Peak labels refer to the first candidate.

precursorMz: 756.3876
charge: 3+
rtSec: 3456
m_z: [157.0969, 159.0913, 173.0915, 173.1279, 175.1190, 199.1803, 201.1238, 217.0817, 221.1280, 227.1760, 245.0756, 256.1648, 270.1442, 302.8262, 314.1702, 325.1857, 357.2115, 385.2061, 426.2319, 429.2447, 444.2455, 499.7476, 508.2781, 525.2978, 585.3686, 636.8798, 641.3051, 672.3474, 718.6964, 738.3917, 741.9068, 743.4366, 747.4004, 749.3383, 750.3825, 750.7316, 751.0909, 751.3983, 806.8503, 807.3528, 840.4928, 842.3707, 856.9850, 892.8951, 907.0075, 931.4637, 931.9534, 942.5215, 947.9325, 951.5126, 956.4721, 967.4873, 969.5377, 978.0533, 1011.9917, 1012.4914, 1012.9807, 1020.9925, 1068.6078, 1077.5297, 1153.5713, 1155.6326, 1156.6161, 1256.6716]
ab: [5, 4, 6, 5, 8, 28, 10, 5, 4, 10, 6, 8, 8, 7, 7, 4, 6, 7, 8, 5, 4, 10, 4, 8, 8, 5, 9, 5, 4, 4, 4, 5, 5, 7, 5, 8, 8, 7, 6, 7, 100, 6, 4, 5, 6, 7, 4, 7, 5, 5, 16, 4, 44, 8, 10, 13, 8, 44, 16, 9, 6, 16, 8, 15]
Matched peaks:
m/z 199.18: a2
m/z 227.18: b2
m/z 499.75: y9++
m/z 718.70: y19+++
m/z 741.91: b13++
m/z 750.38: precursor-H2O+++
m/z 931.46: b16++
m/z 956.47: y17++
m/z 1011.99: y18-H2O++
m/z 1012.49: y18-NH3++
m/z 1020.99: y18++
m/z 1077.53: y19++
Possible identities:
1. LIESAEELIRDGRYTDATSK, probability 0.90
Calculated monoisotopic mass: 2266.1441 Da
Matched intensity: 25%
Bonds covered: 6 of 19
From protein: DnaJ homolog subfamily C member 3 (Dnajc3, Q91YW3)
Position in protein: 271-290
Protein's organism: Mus musculus
Residues whose order the peaks leave open: S4-D11, G12-R13, Y14-D16, A17-K20

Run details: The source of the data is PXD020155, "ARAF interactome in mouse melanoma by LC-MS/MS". Material from Mus musculus was analysed. The sample: strain: NRAS-mutated mouse melanoma cells; material: cultured melanoma cells; medium: HAM F-12 with 10% fetal bovine serum; extract: anti-ARAF immunoprecipitation, on-bead tryptic digest. The protein sample was treated with trypsin for digestion. Measured on Q Exactive HF-X (HCD).